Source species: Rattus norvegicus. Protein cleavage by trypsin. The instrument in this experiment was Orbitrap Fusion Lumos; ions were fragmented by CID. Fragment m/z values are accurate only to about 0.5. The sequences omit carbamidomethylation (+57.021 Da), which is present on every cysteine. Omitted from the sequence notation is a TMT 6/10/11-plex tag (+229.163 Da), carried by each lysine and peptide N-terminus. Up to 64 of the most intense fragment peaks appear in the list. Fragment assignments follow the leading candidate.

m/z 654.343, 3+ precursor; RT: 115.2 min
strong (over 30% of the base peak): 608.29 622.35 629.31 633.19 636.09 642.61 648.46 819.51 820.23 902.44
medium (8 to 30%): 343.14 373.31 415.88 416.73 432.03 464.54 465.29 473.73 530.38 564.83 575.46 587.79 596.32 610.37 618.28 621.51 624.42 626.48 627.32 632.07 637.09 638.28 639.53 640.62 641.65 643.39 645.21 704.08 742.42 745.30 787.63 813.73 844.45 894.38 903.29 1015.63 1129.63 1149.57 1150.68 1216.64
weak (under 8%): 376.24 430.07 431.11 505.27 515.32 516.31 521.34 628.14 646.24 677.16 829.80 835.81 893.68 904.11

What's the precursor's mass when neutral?
Subtract 1.00728 from the m/z and multiply the result by 3: 1960.007 Da.

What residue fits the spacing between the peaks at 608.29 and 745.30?
Taking the difference yields 137.01, in agreement with histidine (H), residue mass 137.06.

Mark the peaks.
y4 515.32
y5 629.31
y6 742.42
y7 902.44
y8 1015.63
y9 1129.63
y10 1216.64
y11^2 677.16
b4 608.29
b5 745.30
b5^2 373.31
b6^2 416.73
b7^2 473.73
b8^2 530.38
b9^2 610.37
b13^2 844.45
b14^2 894.38
b8-18^2 521.34
precursor-18^3 648.46
y7 M+1 903.29

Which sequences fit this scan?
SYGAHSNLCINQIVR
Chance of being right: 99%

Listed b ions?
b4, b5, b6, b7, b8, b9, b13 and b14.